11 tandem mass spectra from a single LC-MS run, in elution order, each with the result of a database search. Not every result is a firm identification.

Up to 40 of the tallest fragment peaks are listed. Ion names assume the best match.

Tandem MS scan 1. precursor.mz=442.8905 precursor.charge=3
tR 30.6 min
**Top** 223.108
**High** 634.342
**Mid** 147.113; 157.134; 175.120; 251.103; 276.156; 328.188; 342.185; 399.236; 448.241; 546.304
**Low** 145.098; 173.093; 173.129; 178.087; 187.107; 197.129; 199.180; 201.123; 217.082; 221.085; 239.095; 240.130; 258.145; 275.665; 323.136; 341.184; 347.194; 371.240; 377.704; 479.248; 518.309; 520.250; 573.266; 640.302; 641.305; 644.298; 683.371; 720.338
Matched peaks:
147.113  y1 +K
573.266  y5
644.298  y6 +A
399.236  b3 +RLE
546.304  b4 +F
342.185  b5++ +H
377.704  b6++ +A
371.240  a3
518.309  a4
Peptide call: RLEFHATND(-h2o)NK
Confidence: 50%
Runners-up: RLEFHAT(-h2o)NDNK (35%); something else (15%)

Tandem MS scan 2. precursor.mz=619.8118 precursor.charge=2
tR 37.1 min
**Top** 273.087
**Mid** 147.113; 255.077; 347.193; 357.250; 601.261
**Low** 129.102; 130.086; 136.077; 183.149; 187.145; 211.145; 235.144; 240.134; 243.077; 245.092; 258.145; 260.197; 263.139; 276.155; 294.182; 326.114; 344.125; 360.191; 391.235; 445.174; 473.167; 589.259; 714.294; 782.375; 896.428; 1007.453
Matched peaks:
147.113  y1 +K
294.182  y2 +F
782.375  y6
896.428  y7 +N
129.102  y1-H2O
130.086  y1-NH3
1007.453  y8-NH3
187.145  a2
Peptide call: LTQNGK(cam)MDFK
Confidence: 25%
Runners-up: LTQNGKM(cam)DFK (10%); something else (65%)

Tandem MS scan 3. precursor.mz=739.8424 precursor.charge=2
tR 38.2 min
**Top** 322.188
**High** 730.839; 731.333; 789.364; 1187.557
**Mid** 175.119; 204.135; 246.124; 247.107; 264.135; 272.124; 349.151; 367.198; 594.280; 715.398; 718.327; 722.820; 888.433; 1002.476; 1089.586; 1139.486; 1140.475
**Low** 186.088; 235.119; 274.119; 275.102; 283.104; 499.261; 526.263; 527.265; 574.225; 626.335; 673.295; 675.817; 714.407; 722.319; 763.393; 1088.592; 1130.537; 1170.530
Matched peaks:
175.119  y1 +R
322.188  y2 +F
718.327  y5 +SH(cam)D
789.364  y6 +A
888.433  y7 +V
1002.476  y8 +N
1130.537  y9 +Q
1187.557  y10 +G
594.280  y10++
675.817  y11++ +Y
349.151  b3 +QYG
1170.530  y10-NH3
274.119  b2-H2O
275.102  b2-NH3
574.225  b5-NH3
673.295  b6-NH3
1139.486  b10-H2O
1140.475  b10-NH3
264.135  a2
730.839  prec-H2O++
731.333  prec-NH3++
186.088  int GQ
Peptide call: QYGQNVASH(cam)DFR
Confidence: 65%
Runners-up: QYGQNVASHD(cam)FR (10%); something else (25%)

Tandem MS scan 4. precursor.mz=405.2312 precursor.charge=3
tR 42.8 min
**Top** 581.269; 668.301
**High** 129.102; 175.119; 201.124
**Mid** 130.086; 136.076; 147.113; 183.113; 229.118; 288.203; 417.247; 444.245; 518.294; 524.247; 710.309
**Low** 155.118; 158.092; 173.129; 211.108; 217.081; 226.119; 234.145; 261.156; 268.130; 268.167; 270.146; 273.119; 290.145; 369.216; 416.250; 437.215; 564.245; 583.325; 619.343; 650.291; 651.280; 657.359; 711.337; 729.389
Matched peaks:
147.113  y1 +K
261.156  y2 +N
657.359  y6
444.245  b4
129.102  y1-H2O
130.086  y1-NH3
270.146  y5-NH3++
416.250  a4
Peptide call: KSEVITN(-nh3)VVNK
Confidence: 30%
Runners-up: KSEVITNVVN(-nh3)K (10%); something else (60%)

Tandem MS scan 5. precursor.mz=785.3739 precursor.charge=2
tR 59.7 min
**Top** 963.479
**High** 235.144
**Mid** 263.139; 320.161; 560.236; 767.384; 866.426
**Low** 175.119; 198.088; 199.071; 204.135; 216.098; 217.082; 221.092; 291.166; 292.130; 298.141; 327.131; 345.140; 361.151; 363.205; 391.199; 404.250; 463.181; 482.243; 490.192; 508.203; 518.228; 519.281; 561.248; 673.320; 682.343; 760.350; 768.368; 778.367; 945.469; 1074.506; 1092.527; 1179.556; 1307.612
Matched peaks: nothing assigned
Peptide call: no reliable match

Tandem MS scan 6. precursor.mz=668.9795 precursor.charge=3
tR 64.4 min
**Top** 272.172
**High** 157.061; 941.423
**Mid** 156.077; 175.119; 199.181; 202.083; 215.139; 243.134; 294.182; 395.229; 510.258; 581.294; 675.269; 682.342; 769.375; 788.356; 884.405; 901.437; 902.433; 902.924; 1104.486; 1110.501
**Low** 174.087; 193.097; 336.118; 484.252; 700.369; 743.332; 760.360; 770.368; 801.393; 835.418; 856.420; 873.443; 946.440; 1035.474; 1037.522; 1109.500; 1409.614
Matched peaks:
294.182  y2 +FK
395.229  y3 +T
510.258  y4 +D
581.294  y5 +A
682.342  y6 +T
769.375  y7 +S
884.405  y8 +D
941.423  y9 +G
1104.486  y10 +Y
801.393  y14++
902.433  y16++ +SD
202.083  b2 +(cam)-GS
675.269  b6
788.356  b7 +I
901.437  b8 +I
174.087  a2
760.360  a7
873.443  a8
336.118  int YGD
Peptide call: (cam)-GSSDDRIIYGDSTADTFK
Confidence: 70%
Runners-up: something else (30%)

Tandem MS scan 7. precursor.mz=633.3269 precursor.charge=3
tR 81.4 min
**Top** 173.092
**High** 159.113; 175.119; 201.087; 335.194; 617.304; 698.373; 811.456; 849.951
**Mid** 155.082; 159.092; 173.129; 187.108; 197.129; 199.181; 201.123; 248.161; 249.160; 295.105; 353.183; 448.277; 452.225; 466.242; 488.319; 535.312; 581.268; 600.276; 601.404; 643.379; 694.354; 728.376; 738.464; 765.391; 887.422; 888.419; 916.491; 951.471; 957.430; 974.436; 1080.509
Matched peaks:
248.161  y2 +TK
335.194  y3 +S
448.277  y4 +L
535.312  y5 +S
698.373  y6 +Y
811.456  y7 +L
201.087  b2 +AE
974.436  b9
173.092  a2
Peptide call: AEAM(diox)RPAQSILYSLSTK
Confidence: 80%
Runners-up: something else (20%)

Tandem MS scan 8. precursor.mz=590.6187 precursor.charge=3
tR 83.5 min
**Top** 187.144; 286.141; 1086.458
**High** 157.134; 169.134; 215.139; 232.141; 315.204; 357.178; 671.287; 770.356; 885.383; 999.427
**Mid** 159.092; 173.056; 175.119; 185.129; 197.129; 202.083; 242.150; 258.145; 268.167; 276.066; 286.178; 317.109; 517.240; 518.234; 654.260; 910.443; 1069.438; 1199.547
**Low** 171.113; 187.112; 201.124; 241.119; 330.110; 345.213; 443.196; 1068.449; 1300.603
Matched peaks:
175.119  y1 +R
232.141  y2 +G
518.234  y5 +GND
671.287  y6 +H(ox)
770.356  y7 +V
885.383  y8 +D
443.196  y8++
999.427  y9 +N
1086.458  y10 +S
1199.547  y11 +L
1300.603  y12 +T
173.056  b2 +DG
286.141  b3 +L
357.178  b4 +A
654.260  y6-NH3
1068.449  y10-H2O
1069.438  y10-NH3
258.145  a3
157.134  int LA-CO
171.113  int GL
185.129  int LA
187.144  int LT-CO
197.129  int LT-H2O
201.124  int LS
202.083  int SN
215.139  int LT
242.150  int GLA
268.167  int ALT-H2O
286.178  int ALT
317.109  int SND
Peptide call: DGLALTLSNDVH(ox)GNDGR
Confidence: 90%
PTMs: oxidation on H12
Molecular formula: C71H116N24O29
Mass error: +0.2 ppm
Bonds covered: 13 of 16

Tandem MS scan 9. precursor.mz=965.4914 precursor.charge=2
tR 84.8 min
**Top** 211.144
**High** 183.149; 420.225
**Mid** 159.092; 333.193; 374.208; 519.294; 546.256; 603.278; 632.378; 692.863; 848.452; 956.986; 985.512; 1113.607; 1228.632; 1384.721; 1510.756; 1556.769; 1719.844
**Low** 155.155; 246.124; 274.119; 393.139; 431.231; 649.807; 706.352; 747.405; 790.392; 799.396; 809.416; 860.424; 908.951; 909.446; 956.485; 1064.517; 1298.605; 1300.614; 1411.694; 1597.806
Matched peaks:
333.193  y2 +WK
420.225  y3 +S
519.294  y4 +V
632.378  y5 +L
747.405  y6 +D
848.452  y7 +T
985.512  y8 +H
1113.607  y9 +K
1228.632  y10 +D
1384.721  y12 +GV
692.863  y12++
1556.769  y14 +GD
1719.844  y15 +Y
860.424  y15++
211.144  b2 +(+26)-IA
374.208  b3 +Y
431.231  b4 +G
546.256  b5 +D
603.278  b6 +G
1298.605  b12
649.807  b12++
1411.694  b13 +L
706.352  b13++
1510.756  b14 +V
799.396  b15++ +S
1064.517  b10-H2O
790.392  b15-H2O++
183.149  a2
956.485  prec-H2O++
956.986  prec-NH3++
246.124  int SW-CO
274.119  int SW
393.139  int YGDG
159.092  imm. W
Peptide call: (+26)-IAYGDGVDKHTDLVSWK
Confidence: 65%
Runners-up: something else (35%)

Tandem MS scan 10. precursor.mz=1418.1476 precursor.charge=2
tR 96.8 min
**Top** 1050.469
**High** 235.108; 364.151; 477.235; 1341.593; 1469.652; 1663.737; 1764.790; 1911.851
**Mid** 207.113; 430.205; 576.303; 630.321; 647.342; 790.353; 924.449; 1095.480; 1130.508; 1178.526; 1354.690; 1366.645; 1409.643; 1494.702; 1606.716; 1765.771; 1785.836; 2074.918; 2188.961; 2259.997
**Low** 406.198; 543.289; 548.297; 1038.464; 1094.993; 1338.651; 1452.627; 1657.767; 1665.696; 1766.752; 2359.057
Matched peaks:
430.205  y4
543.289  y5 +I
630.321  y6 +S
790.353  y7 +C(cam)
1050.469  y9 +PY
1178.526  y10 +Q
1341.593  y11 +Y
1469.652  y12 +Q
1606.716  y13 +H
1663.737  y14 +G
1764.790  y15 +T
1911.851  y16 +F
2074.918  y17 +Y
2188.961  y18 +N
1094.993  y18++
2259.997  y19 +A
1130.508  y19++
2359.057  y20 +V
235.108  b2 +AY
364.151  b3 +E
477.235  b4 +L
576.303  b5 +V
647.342  b6 +A
924.449  b8 +NY
1366.645  b12
1494.702  b13 +Q
1657.767  b14 +Y
1785.836  b15 +Q
1452.627  y12-NH3
207.113  a2
1338.651  a12
1409.643  prec-NH3++
406.198  int YEL
Peptide call: AYELVANYFTGHQYQPYC(cam)SID(-h2o)GTR
Confidence: 45%
Runners-up: AYELVANYFTGHQYQPYC(cam)SIDGT(-h2o)R (40%); something else (15%)

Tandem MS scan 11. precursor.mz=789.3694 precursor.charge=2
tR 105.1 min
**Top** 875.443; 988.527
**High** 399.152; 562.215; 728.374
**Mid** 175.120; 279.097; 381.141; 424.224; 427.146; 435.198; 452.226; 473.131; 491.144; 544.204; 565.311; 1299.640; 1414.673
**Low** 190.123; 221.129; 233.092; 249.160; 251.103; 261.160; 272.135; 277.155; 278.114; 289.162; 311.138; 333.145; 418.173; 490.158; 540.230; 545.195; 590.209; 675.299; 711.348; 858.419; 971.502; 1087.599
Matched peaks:
175.120  y1 +R
289.162  y2 +N
452.226  y3 +Y
565.311  y4 +I
728.374  y5 +Y
875.443  y6 +F
988.527  y7 +L
1087.599  y8 +V
1299.640  y10 +N(-nh3)D
1414.673  y11 +D
279.097  b2 +YD
491.144  b4 +N(-nh3)D
590.209  b5 +V
272.135  y2-NH3
435.198  y3-NH3
711.348  y5-NH3
858.419  y6-NH3
971.502  y7-NH3
473.131  b4-H2O
251.103  a2
562.215  a5
249.160  int YI-CO
261.160  int LF
277.155  int YI
278.114  int YN
311.138  int FY
424.224  int LFY
427.146  int DN(-nh3)DV
Peptide call: YDN(-nh3)DVLFYIYNR
Confidence: 75%
Runners-up: something else (25%)

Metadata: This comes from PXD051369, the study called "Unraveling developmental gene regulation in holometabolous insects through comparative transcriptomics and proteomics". The sample was sourced from Bombyx mori. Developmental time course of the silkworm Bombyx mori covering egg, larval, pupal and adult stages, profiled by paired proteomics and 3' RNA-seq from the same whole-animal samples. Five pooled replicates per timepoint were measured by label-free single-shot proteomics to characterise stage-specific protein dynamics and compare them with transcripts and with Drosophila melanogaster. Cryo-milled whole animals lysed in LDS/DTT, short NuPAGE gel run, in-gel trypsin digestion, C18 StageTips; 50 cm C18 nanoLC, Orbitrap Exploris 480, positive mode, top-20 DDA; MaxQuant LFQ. Sample conditions: material: whole animal; time: egg, freshly laid (white); stage: egg. The proteins underwent trypsin digestion. These are HCD spectra acquired on Orbitrap Exploris 480.